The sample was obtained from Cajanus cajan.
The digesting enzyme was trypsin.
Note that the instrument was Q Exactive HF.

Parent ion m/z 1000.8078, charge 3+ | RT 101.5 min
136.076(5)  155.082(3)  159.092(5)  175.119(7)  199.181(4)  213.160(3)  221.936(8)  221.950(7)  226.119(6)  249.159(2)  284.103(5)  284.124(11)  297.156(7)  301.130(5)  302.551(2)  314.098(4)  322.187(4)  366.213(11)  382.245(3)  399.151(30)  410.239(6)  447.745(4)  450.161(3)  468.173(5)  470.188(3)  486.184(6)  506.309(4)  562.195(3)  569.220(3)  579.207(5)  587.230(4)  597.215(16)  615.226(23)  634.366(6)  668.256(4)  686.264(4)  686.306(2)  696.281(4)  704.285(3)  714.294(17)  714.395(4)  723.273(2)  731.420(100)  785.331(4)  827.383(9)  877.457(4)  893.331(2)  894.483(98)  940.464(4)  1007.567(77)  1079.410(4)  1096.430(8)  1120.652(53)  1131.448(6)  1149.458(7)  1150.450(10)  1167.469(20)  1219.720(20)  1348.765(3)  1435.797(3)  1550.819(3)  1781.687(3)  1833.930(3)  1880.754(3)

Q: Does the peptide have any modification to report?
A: No, none.

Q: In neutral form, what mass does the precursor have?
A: Take the m/z, subtract 1.00728, multiply what remains by 3, and you get 2999.402 Da.

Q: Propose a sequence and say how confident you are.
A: WNYDGSSTGQAPGEDSEVIIYPQAIFR - 0.99

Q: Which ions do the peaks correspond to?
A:
- 731.420: y6
- 894.483: y7
- 1007.567: y8
- 1120.652: y9
- 399.151: int. PGED
- 615.226: int. PGEDSE
- 1167.469: b11
- 1219.720: y10
- 366.213: y6++
- 284.124: int. PGE
- 1150.450: b11-NH3
- 1096.430: b10
- 297.156: int. QAP
- 1149.458: b11-H2O
- 175.119: y1
- 226.119: int. PQ
- 634.366: y5
- 410.239: int. PQAI
- 486.184: int. PGEDS
- 301.130: b2
- 159.092: immonium W
- 136.076: immonium Y
- 284.103: b2-NH3
- 506.309: y4
- 1079.410: b10-NH3
- 322.187: y2
- 877.457: y7-NH3
- 447.745: y7++
- 714.395: y6-NH3
- 155.082: int. PG
- 1348.765: y11
- 1435.797: y12
- 1781.687: b17
- 450.161: int. NYDG
- 1833.930: y16
- 562.195: b4-NH3
- 1550.819: y13
- 1880.754: b18
- 213.160: int. VI
- 723.273: b6

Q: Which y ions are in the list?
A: y1, y2, y4, y5, y6, y7, y8, y9, y10, y11, y12, y13 and y16.

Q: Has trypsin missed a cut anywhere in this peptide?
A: No site was missed.

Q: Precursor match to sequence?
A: Calc. m/z 1000.8052, error +2.6 ppm.